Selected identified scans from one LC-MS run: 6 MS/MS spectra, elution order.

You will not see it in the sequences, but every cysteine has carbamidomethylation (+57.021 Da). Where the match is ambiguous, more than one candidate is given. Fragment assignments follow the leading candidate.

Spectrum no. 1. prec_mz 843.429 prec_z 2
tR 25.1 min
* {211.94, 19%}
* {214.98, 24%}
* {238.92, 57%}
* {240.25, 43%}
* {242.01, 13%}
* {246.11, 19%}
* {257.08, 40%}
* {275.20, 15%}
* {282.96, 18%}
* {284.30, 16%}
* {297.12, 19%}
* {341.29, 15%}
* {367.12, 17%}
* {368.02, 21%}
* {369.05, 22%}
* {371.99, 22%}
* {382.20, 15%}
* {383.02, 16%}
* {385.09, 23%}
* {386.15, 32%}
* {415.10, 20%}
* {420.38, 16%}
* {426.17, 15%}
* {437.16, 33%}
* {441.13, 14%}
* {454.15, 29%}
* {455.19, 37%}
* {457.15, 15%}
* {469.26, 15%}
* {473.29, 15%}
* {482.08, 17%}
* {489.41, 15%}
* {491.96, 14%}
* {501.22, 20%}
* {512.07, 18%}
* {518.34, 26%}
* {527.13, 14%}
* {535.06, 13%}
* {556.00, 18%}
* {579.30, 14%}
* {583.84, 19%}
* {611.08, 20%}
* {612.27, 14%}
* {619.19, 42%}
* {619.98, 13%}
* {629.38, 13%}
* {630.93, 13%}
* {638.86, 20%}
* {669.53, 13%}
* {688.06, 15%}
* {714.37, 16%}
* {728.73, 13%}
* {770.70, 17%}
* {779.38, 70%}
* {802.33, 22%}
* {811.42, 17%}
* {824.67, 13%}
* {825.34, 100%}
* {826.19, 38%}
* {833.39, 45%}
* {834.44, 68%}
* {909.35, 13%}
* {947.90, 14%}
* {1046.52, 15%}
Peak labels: y2 +QK (275.20), y4 +DQ (518.34), y5 +T (619.19), y7 +TL (833.39), y9 +NV (1046.52), y14²⁺ (779.38), b2 +QQ (257.08), b3 +Q (385.09), y4-NH3 (501.22), y6-H2O (714.37), b3-H2O (367.12), b3-NH3 (368.02), b4-H2O (454.15), b4-NH3 (455.19), p-H2O²⁺ (834.44)
Putative peptide: QQQSPANVTLTDQQK
P(correct): 0.99
Not ruled out: none close
Modified residues: none
Calculated mass: 1684.8380 Da
Protein's organism: Bacillus subtilis
Residues whose order the peaks leave open: S4-A6, N7-V8, T9-L10, D12-Q13, Q14-K15

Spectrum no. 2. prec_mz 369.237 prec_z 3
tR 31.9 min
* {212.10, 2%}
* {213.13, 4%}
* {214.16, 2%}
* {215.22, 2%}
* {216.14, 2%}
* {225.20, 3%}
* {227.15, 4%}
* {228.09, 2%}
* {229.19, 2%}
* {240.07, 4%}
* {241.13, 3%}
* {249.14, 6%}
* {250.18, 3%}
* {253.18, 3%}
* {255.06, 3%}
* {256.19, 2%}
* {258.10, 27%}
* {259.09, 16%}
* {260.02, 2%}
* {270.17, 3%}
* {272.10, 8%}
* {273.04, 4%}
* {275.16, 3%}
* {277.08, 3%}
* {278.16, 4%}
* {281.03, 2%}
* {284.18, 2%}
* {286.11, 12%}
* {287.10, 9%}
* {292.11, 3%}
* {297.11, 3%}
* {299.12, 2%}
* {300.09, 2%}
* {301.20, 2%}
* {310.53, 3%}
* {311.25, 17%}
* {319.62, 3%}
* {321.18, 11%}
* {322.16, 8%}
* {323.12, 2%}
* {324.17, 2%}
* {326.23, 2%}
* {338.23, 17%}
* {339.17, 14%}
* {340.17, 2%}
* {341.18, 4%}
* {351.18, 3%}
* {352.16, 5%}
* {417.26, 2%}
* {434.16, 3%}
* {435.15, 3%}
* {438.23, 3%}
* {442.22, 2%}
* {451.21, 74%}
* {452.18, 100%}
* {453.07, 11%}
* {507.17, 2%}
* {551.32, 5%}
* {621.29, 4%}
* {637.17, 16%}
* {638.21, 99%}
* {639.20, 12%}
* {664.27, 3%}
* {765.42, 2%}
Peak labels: y2 +KK (275.16), y3 +Y (438.23), y4 +L (551.32), y5 +I (664.27), y6 +T (765.42), b2 +LI (227.15), b3 +N (341.18), b4 +T (442.22), y2-NH3 (258.10)
Putative peptide: LINTILYKK
P(correct): 0.90
Not ruled out: none close
Modified residues: none
Calculated mass: 1104.6907 Da
Protein's organism: Bacillus subtilis
Residues whose order the peaks leave open: none

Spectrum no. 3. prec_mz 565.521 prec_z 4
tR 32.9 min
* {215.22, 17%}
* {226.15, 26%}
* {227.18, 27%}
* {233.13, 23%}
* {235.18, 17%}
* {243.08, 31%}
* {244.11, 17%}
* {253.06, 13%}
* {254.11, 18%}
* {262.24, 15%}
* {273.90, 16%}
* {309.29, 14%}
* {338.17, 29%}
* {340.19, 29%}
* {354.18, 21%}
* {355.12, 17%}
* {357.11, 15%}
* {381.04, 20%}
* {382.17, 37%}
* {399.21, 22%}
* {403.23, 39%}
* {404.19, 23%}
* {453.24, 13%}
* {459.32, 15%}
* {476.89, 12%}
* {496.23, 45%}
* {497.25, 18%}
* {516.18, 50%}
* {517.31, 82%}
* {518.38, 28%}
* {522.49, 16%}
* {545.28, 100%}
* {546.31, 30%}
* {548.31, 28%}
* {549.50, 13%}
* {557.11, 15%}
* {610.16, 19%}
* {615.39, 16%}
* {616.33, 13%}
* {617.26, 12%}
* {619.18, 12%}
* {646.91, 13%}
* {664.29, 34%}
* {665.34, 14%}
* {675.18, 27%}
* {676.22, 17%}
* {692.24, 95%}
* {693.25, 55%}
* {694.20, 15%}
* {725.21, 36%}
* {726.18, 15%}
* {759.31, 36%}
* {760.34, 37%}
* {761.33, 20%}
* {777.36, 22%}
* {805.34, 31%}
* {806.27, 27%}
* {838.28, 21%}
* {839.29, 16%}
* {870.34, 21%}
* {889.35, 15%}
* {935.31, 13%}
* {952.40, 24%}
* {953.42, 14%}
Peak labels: y2 +DK (262.24), y3 +H (399.21), y4 +P (496.23), y5 +N (610.16), y6 +D (725.21), y7 +I (838.28), y8 +N (952.40), b2 +RP (254.11), b3 +Q (382.17), b4 +Y (545.28), b5 +F (692.24), b6 +I (805.34), b6²⁺ (403.23), a2 (226.15), a3 (354.18), a6 (777.36), y4+i (497.25), b4+i (546.31), b5+i (693.25), y6+i (726.18), y8+i (953.42)
Putative peptide: RPQYFIENQMNIDNPHDK
P(correct): 0.99
Not ruled out: none close
Modified residues: none
Calculated mass: 2258.0539 Da
Protein's organism: Bacillus subtilis
Residues whose order the peaks leave open: R1-P2, E7-M10, D17-K18

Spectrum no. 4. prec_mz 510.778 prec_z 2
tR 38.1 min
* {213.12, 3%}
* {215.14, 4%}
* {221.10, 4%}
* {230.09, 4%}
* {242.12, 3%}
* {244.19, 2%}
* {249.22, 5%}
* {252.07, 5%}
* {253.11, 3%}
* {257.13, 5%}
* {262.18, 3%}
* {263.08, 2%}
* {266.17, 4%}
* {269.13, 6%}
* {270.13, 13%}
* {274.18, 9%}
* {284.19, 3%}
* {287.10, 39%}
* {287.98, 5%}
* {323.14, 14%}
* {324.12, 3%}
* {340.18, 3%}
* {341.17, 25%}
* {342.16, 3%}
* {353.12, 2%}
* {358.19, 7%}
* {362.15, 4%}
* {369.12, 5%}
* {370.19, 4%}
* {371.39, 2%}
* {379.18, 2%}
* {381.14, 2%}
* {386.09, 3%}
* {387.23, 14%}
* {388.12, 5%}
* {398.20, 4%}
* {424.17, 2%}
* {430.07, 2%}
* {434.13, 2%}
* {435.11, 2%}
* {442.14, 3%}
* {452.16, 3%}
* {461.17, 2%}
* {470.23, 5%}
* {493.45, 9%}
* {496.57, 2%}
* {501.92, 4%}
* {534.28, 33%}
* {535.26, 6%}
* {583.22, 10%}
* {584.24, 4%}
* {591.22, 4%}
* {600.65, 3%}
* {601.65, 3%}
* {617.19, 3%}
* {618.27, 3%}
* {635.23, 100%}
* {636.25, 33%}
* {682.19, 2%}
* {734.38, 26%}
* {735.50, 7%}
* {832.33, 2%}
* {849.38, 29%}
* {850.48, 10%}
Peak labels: y2 +VR (274.18), y3 +L (387.23), y4 +F (534.28), y5 +T (635.23), y6 +V (734.38), y7 +D (849.38), b3 +GND (287.10), b4 +V (386.09), y2-NH3 (257.13), y5-NH3 (618.27), b3-H2O (269.13), b3-NH3 (270.13), b5-NH3 (470.23), b6-NH3 (617.19), y3+i (388.12), y4+i (535.26), y5+i (636.25), y6+i (735.50), y7+i (850.48)
Putative peptide: GNDVTFLVR
P(correct): 0.99
Not ruled out: none close
Modified residues: none
Calculated mass: 1019.5400 Da
Protein's organism: Bacillus subtilis
Residues whose order the peaks leave open: G1-N2, V8-R9

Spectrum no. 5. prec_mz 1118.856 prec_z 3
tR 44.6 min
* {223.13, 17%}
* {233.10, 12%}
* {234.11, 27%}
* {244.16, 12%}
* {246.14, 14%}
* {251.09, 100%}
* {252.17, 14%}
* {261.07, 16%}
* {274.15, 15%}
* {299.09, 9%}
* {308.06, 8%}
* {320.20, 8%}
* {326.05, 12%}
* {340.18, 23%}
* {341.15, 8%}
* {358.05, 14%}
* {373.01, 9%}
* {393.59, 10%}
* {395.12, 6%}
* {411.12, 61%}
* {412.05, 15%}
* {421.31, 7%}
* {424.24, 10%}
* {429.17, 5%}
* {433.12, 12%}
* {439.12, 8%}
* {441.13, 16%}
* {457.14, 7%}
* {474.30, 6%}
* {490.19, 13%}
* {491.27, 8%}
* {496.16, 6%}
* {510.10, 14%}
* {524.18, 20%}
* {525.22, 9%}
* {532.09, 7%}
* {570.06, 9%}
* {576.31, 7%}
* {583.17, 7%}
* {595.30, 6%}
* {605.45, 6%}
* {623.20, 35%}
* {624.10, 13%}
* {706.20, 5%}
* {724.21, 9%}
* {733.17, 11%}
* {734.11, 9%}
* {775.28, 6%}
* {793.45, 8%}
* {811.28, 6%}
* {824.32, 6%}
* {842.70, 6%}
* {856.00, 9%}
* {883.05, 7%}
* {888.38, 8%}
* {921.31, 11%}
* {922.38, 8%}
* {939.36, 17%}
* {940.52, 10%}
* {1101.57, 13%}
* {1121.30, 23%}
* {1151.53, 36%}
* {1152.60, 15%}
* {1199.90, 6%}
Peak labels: y3 +HLA (340.18), y5 +GI (510.10), y8 +HQI (888.38), b2 +LH (251.09), b3 +C (411.12), b4 +I (524.18), b6 +VT (724.21), b7 +S (811.28), b8 +Q (939.36), b2-H2O (233.10), b6-H2O (706.20), b8-H2O (921.31), a2 (223.13), a4 (496.16), a5 (595.30), b5 or y6 (623.20), b3+i (412.05), b4+i (525.22), b8+i (940.52)
Putative peptide: LHCIVTSQPLDDEYTQYCNEHQIGIHLA
P(correct): 0.90
Not ruled out: none close
Modified residues: only the fixed ones
Calculated mass: 3353.5445 Da
Protein's organism: Bacillus subtilis
Residues whose order the peaks leave open: L1-H2, V5-T6, P9-E20, H21-I23, G24-I25, H26-A28

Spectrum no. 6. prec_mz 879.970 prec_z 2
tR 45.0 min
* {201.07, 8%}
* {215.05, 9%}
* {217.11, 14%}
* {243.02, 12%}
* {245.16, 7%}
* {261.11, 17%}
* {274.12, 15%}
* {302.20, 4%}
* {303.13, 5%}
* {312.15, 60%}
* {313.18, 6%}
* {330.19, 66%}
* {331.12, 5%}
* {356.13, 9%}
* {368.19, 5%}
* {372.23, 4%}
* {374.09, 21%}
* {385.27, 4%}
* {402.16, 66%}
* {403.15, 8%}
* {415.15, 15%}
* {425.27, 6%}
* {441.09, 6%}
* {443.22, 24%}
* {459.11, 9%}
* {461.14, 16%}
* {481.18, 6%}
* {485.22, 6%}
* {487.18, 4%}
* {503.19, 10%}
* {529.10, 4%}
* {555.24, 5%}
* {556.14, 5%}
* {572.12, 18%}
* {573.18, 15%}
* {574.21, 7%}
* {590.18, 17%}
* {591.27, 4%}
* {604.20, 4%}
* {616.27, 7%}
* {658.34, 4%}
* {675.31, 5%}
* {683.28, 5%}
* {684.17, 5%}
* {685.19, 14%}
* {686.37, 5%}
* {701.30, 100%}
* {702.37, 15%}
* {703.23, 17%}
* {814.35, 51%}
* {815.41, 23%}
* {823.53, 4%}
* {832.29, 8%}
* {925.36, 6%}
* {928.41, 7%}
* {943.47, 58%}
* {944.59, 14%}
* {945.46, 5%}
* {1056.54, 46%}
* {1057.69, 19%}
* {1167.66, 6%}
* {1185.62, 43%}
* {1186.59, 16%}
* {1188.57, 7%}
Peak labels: y2 +RK (303.13), y3 +V (402.16), y5 +SD (604.20), y6 +P (701.30), y7 +L (814.35), y8 +E (943.47), y9 +I (1056.54), y10 +E (1185.62), y14²⁺ (823.53), b2 +IS (201.07), b3 +E (330.19), b4 +I (443.22), b5 +M (574.21), b6 +E (703.23), y3-NH3 (385.27), y6-H2O (683.28), y8-H2O (925.36), y10-H2O (1167.66), b3-H2O (312.15), b4-H2O (425.27), b5-H2O (556.14), b6-H2O (685.19), b8-NH3 (928.41), a3 (302.20), a4 (415.15), a6 (675.31), y3+i (403.15), b6-H2O+i (686.37), y6+i (702.37), y7+i (815.41), y8+i (944.59), y9+i (1057.69), y10+i (1186.59)
Putative peptide: ISEIMEIELPSDVRK
P(correct): 0.99
Not ruled out: none close
Modified residues: none
Calculated mass: 1757.9233 Da
Protein's organism: Bacillus subtilis
Residues whose order the peaks leave open: S11-D12, R14-K15

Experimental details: The sample under study is from Bacillus subtilis subsp. subtilis NCIB 3610 = ATCC 6051 = DSM 10. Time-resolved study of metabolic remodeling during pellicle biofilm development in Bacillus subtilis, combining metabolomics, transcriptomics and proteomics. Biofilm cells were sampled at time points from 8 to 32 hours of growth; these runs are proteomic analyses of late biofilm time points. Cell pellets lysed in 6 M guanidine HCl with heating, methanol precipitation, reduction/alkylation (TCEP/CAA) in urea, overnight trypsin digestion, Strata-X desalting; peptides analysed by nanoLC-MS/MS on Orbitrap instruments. Conditions of this sample: strain: NCIB 3610; material: pellicle biofilm cells; time: 28 h. The peptides come from proteins digested with trypsin. Which fragmentation method? HCD. Fragment m/z values are accurate only to about 0.5.